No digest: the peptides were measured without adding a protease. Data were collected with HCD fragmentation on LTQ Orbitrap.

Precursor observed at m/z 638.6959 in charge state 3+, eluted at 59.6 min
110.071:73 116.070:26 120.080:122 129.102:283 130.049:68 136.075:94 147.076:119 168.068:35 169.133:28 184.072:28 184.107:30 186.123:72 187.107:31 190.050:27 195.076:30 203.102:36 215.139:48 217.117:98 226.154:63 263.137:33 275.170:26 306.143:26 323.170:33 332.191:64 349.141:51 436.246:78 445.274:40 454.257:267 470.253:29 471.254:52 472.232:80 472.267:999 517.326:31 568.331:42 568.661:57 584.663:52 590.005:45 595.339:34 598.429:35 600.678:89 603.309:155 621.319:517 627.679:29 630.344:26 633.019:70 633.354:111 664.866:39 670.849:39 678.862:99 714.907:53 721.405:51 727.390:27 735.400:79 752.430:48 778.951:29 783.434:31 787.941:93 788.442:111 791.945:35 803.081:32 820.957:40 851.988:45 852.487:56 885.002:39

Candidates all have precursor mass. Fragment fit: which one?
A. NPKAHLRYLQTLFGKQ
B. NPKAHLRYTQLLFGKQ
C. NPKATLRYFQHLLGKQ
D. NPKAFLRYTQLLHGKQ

NPKATLRYFQHLLGKQ, choice C.

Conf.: confident
Assignments:
- 110.071: imm H
- 120.080: imm F
- 130.049: y1-NH3
- 136.075: imm Y
- 147.076: y1
- 184.107: a2
- 195.076: b2-NH3
- 275.170: y2
- 323.170: b3-NH3
- 332.191: y3
- 445.274: y4
- 568.331: y14+++
- 568.661: y14+++ M+1
- 600.678: y15+++
- 633.019: precursor-NH3+++
- 633.354: precursor-NH3+++ M+1
- 678.862: b11++
- 735.400: b12++
- 752.430: y12++
- 783.434: b13-NH3++
- 787.941: y13++
- 788.442: y13++ M+1
- 791.945: b13++
- 851.988: y14++
- 852.487: y14++ M+1